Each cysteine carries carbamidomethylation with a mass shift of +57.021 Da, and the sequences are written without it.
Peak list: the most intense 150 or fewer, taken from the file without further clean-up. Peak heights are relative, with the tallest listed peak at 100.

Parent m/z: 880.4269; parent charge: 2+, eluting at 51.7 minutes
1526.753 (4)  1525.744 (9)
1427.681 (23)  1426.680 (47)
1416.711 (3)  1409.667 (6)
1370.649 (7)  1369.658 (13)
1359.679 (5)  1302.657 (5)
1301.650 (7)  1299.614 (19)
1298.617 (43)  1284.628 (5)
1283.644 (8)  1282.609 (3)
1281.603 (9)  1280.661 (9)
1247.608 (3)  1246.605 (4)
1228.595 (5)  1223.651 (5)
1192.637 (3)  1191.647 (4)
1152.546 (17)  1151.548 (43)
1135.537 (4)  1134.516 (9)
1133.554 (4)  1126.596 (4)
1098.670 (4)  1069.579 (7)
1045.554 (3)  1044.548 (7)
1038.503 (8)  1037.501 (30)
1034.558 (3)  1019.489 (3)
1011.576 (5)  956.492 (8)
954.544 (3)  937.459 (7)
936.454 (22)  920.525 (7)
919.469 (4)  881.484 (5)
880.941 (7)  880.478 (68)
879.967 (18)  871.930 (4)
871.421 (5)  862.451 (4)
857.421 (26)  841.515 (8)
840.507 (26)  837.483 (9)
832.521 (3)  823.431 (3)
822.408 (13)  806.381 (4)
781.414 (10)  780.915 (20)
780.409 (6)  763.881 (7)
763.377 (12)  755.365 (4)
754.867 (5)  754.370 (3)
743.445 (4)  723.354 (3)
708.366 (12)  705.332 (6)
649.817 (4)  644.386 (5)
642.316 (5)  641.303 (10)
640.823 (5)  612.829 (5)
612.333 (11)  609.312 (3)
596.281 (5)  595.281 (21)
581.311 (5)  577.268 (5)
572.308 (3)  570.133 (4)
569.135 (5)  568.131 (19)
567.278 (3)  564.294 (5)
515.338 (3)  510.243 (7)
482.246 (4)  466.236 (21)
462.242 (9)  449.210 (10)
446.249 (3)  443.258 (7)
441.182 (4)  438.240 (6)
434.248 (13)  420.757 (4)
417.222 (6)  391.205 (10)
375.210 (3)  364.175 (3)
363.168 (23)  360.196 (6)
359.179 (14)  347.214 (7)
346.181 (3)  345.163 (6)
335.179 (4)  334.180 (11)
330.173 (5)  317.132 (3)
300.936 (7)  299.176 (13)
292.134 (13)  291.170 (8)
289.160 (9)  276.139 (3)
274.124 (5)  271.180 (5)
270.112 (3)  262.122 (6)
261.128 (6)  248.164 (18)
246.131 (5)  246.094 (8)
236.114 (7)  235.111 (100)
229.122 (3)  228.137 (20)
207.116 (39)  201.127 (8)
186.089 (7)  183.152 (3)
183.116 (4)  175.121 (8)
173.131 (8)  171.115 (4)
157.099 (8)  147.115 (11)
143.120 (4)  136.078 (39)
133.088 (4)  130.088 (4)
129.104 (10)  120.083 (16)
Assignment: YAVGAFNTNNLEW[Dioxidation]TK (probable, 90%)
Precursor mass error: +10.2 ppm
Backbone bonds with an ion: 13 of 14
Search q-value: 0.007
Precursor neutral mass: 1758.839 Da
Annotation: 120.083 [immonium F], 129.104 [y1-H2O], 130.088 [y1-NH3], 136.078 [immonium Y], 143.120 [int AV-CO], 147.115 [y1], 157.099 [int VG], 171.115 [int AV], 207.116 [a2], 228.137 [int NL], 235.111 [b2], 236.114 [b2 iso1], 248.164 [y2], 262.122 [int FN], 276.139 [int GAF], 299.176 [int AVGA], 334.180 [b3], 363.168 [int FNT], 364.175 [int FNT iso1], 375.210 [int VGAF], 391.205 [b4], 434.248 [a5], 449.210 [y3-NH3], 462.242 [b5], 466.236 [y3], 567.278 [y9-H2O²⁺], 577.268 [y4-H2O], 595.281 [y4], 596.281 [y4 iso1], 609.312 [b6], 641.303 [y10-NH3²⁺], 649.817 [y10²⁺], 708.366 [y5], 723.354 [b7], 754.370 [y13-H2O²⁺], 754.867 [y13-NH3²⁺], 755.365 [y13-NH3²⁺ iso1], 763.377 [y13²⁺], 763.881 [y13²⁺ iso1], 822.408 [y6], 871.421 [precursor-H2O²⁺], 871.930 [precursor-H2O²⁺ iso1], 936.454 [y7], 937.459 [y7 iso1], 1019.489 [y8-H2O], 1037.501 [y8], 1038.503 [y8 iso1], 1134.516 [y9-NH3], 1151.548 [y9], 1152.546 [y9 iso1], 1281.603 [y10-NH3], 1282.609 [y10-NH3 iso1], 1298.617 [y10], 1299.614 [y10 iso1], 1369.658 [y11], 1426.680 [y12], 1427.681 [y12 iso1], 1525.744 [y13], 1526.753 [y13 iso1]

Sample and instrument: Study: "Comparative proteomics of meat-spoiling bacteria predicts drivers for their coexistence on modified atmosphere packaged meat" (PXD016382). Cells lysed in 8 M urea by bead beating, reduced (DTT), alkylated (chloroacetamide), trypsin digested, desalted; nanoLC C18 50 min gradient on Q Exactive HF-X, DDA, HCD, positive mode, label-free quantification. The sample was digested using trypsin. Instrument = Q Exactive HF-X; fragmentation = HCD.